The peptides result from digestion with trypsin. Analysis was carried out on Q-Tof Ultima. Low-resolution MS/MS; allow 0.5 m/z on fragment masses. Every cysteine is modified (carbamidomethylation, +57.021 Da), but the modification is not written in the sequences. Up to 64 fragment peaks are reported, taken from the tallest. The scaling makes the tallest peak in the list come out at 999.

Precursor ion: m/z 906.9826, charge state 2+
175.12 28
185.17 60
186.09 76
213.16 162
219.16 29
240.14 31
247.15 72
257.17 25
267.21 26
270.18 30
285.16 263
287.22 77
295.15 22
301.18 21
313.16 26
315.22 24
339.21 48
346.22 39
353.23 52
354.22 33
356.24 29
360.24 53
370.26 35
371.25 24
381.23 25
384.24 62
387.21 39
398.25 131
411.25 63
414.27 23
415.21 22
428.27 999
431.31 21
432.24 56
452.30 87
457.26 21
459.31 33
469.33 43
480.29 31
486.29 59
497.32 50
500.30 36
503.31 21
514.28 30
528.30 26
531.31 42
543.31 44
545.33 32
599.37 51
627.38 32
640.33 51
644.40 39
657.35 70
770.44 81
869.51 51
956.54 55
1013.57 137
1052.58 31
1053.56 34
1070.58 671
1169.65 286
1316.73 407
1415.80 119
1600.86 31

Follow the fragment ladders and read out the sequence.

With m/z 906.9826 and charge 2+, the precursor has a neutral mass of 1811.951 Da.

For the y series, read from the C-terminus and start from water plus a proton (19.018):
y1 175.12: +156.10 = R
y3 371.25: +196.13 = a gap that may be P + V (this step gives no order)
y4 428.27: +57.02 = G
y5 543.31: +115.04 = D
y6 657.35: +114.04 = N
y7 770.44: +113.09 = L/I
y8 869.51: +99.07 = V
y9 956.54: +87.03 = S
y10 1013.57: +57.03 = G
y11 1070.58: +57.01 = G
y12 1169.65: +99.07 = V
y13 1316.73: +147.08 = F
y14 1415.80: +99.07 = V
y16 1600.86: +185.06 = a gap that may be A + N, or G + K/Q (this step gives no order)
Last y ion to whole peptide (MH+): 212.10 = a gap that may be D + P, or L/I + V (this step gives no order)

b ladder, starting at 1.007 for a proton, read from the N-terminus:
b2 213.16: +212.15 = a gap that may be D + P, or L/I + V (this step gives no order)
b3 270.18: +57.02 = G
b4 398.25: +128.07 = K/Q
b5 497.32: +99.07 = V
b6 644.40: +147.08 = F

Combined: [212.15]G(K/Q)VFVGGSVLNDG[196.13]R. These steps give only the mass of each gap. Any L could be I.

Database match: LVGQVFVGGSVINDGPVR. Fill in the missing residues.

- LV: calculated 212.152, observed 212.15
- PV: calculated 196.121, observed 196.13
Its calculated mass is 1811.989 Da, and the precursor gives 1811.951.

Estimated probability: 99%
Identified fragments:
- 175.12: y1+
- 185.17: a2+
- 213.16: b2+
- 257.17: y2-NH3+
- 270.18: b3+
- 353.23: y3-H2O+
- 370.26: a4+
- 371.25: y3+
- 381.23: b4-NH3+
- 398.25: b4+
- 411.25: y4-NH3+
- 428.27: y4+
- 469.33: a5+
- 480.29: b5-NH3+
- 497.32: b5+
- 543.31: y5+
- 627.38: b6-NH3+
- 640.33: y6-NH3+
- 644.40: b6+
- 657.35: y6+
- 770.44: y7+
- 869.51: y8+
- 956.54: y9+
- 1013.57: y10+
- 1052.58: y11-H2O+
- 1053.56: y11-NH3+
- 1070.58: y11+
- 1169.65: y12+
- 1316.73: y13+
- 1415.80: y14+
- 1600.86: y16+